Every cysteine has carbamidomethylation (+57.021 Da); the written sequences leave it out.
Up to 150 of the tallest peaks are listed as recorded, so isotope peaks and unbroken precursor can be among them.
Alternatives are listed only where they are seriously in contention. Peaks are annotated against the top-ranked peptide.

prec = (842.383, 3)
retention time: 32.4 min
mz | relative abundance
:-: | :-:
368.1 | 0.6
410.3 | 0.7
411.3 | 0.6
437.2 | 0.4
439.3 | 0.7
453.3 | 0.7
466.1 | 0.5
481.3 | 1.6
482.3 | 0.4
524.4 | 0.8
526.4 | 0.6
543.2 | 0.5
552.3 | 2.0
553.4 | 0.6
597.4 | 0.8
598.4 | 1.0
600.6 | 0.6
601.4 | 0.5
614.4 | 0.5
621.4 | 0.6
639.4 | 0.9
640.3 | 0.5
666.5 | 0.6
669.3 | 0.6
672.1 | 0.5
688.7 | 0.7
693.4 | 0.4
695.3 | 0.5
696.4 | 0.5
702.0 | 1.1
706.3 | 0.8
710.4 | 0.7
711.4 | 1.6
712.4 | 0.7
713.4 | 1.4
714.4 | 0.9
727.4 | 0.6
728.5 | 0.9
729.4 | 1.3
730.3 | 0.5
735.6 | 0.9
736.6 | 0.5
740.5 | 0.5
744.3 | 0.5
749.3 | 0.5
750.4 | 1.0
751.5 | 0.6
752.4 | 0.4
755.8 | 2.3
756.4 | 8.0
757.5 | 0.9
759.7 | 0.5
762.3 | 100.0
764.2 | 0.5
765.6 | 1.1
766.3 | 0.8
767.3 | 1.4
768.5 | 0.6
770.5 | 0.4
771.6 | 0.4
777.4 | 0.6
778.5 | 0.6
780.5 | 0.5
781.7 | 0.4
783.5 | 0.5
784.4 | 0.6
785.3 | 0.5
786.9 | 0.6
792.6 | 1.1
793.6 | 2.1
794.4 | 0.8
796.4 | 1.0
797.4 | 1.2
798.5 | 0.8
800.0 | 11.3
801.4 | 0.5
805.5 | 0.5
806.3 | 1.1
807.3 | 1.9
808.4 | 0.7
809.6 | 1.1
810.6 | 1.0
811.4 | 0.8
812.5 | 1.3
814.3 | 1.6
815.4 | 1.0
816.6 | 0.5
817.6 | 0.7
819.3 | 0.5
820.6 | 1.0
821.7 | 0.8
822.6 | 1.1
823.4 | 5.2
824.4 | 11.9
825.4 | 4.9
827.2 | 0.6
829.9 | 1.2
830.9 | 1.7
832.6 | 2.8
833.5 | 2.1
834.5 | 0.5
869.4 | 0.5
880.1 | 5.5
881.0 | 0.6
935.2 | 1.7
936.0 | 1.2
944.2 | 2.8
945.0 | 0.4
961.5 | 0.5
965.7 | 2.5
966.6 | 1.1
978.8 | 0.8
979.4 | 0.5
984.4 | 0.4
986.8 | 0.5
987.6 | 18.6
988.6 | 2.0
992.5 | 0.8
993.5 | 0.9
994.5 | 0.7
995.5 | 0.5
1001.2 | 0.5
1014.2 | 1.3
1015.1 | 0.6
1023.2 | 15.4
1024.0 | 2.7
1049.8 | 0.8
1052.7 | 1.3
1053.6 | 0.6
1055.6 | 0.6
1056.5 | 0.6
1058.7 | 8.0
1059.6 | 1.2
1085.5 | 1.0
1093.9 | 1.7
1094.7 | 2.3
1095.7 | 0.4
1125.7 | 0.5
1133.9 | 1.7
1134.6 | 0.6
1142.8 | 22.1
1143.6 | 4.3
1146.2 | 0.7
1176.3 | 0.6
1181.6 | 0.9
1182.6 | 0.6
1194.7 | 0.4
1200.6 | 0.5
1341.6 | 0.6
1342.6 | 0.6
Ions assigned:
m/z 880.1: y16++
m/z 944.2: y17++
m/z 987.6: y18++
m/z 1023.2: y19++
m/z 1058.7: y20++
m/z 1142.8: y22++
m/z 800.0: y23+++
m/z 552.3: b7
m/z 762.3: y22+++ or b17-H2O++
m/z 553.4: b7 iso1
Top candidate: GALPAAASQNNGAAMDTDEAEEVHR - 0.99
Formula: C101H161N33O41S
Calculated mass: 2524.1248 Da
Share of listed intensity explained: 55%
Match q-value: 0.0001
From protein: DnaJ-like protein (CHLRE_17g701500v5, A0A2K3CNY6)
Protein positions: 381-405
Protein's organism: Chlamydomonas reinhardtii

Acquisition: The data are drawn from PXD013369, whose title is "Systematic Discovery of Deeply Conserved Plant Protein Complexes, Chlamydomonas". The sample comes from Chlamydomonas reinhardtii. Sample details: run type: fraction series; material: whole cells; fraction: 50. The protease used was trypsin. MS2 fragmentation method: CID. Expect fragment mass errors of up to 0.5 m/z.